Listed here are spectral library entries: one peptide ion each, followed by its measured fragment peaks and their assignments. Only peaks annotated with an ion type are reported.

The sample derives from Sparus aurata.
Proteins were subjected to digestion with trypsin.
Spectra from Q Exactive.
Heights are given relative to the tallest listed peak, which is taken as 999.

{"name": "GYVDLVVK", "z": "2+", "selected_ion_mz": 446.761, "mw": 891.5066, "msms": [[72.0814, 507, "imm V"], [84.0813, 126, "imm K-NH3"], [86.0969, 743, "imm L/I"], [129.1022, 184, "y1-H2O"], [130.0862, 101, "y1-NH3"], [136.0756, 977, "imm Y"], [147.1126, 217, "y1"], [193.0969, 999, "a2"], [201.1228, 66, "internal-DL-CO"], [215.1022, 51, "internal-VD"], [221.0919, 172, "b2"], [229.1178, 160, "internal-DL"], [246.1808, 292, "y2"], [328.1858, 375, "internal-VDL"], [345.2491, 42, "y3"], [427.2544, 128, "internal-VDLV"], [458.3333, 123, "y4"], [573.3600, 98, "y5"], [672.4272, 105, "y6"]]}
Confidence: 99%

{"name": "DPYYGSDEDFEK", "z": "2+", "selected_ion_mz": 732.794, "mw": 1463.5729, "msms": [[120.0810, 115, "imm F"], [129.1023, 236, "y1-H2O"], [136.0756, 999, "imm Y"], [147.1128, 258, "y1"], [185.0918, 184, "a2"], [213.0866, 272, "b2"], [245.0762, 131, "internal-DE"], [376.1495, 377, "b3"], [423.2219, 141, "y3"], [667.2877, 190, "y5"], [869.3497, 130, "y7"], [926.3700, 431, "y8"], [1089.4285, 345, "y9"]]}
Confidence: 99%